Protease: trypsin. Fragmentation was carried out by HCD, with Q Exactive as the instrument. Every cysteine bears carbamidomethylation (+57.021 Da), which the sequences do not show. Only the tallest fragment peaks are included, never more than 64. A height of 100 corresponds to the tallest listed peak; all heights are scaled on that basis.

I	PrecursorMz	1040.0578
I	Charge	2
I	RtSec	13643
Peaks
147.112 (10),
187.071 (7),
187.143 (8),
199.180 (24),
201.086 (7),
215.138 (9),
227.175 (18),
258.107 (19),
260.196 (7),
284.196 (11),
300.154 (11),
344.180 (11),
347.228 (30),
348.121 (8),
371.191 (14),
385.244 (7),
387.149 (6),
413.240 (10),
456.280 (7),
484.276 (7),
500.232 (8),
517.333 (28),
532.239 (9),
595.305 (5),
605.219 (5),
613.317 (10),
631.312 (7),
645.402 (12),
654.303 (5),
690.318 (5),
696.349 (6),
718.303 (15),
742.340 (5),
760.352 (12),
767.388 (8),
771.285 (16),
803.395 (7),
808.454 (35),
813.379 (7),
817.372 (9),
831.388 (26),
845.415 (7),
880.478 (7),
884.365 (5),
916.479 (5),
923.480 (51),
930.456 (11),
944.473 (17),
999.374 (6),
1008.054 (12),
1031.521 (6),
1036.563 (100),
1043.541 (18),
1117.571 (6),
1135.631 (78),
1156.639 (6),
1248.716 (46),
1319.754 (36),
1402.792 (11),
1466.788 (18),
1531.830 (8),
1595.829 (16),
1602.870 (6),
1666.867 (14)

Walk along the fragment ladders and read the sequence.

Precursor m/z 1040.0578, charge 2+, neutral mass 2078.101 Da.

Beginning at water plus a proton (19.018), read the y ions from the C-terminus:
y1 147.112: +128.094 = K
y2 260.196: +113.084 = L/I
y3 347.228: +87.032 = S
y5 517.333: +170.105 = possibly A + V, or G + L/I (order not shown)
y7 808.454: +291.121 = possibly Q + Y (order not shown)
y8 923.480: +115.026 = D
y9 1036.563: +113.083 = L/I
y10 1135.631: +99.068 = V
y11 1248.716: +113.085 = L/I
y12 1319.754: +71.038 = A
y13 1466.788: +147.034 = M(+15.99)
y14 1595.829: +129.041 = E
y15 1666.867: +71.038 = A
The whole peptide (MH+) lies 412.24 above the last y ion, matching an open gap

b series | from N-terminus | start H+ (1.007):
b2 227.175: +226.168 = maybe L/I + L/I
b3 284.196: +57.021 = G
b4 413.240: +129.044 = E
b5 484.276: +71.036 = A
b6 613.317: +129.041 = E
b7 760.352: +147.035 = M(+15.99)
b8 831.388: +71.036 = A
b9 944.473: +113.085 = L/I
b10 1043.541: +99.068 = V

Putting the steps together: [226.168]GEAEM(+15.99)ALVLD[291.121][170.105]SLK. This is not a full sequence. Any L could be I.

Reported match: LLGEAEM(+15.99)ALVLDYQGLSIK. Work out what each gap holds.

226.168 Da is LL, whose residues add up to 226.168.
291.121 Da is YQ, whose residues add up to 291.122.
170.105 Da is GL, whose residues add up to 170.106.
The peptide's calculated mass is 2078.097 Da.

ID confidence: very strong
Fragment matches: 147.112: y1; 260.196: y2; 347.228: y3; 517.333: y5; 808.454: y7; 923.480: y8; 1036.563: y9; 1135.631: y10; 1248.716: y11; 1319.754: y12; 1466.788: y13; 1595.829: y14; 1666.867: y15; 227.175: b2; 284.196: b3; 413.240: b4; 484.276: b5; 613.317: b6; 760.352: b7; 831.388: b8; 944.473: b9; 1043.541: b10; 1402.792: y13-64; 1531.830: y14-64; 1602.870: y15-64; 595.305: b6-18; 696.349: b7-64; 742.340: b7-18; 767.388: b8-64; 813.379: b8-18; 880.478: b9-64; 199.180: a2; 385.244: a4; 456.280: a5; 803.395: a8; 916.479: a9; 1008.054: parent-64(2+); 187.071: int GE; 201.086: int EA; 258.107: int GEA; 300.154: int LGE; 348.121: int AEM(+15.99); 371.191: int LGEA; 387.149: int GEAE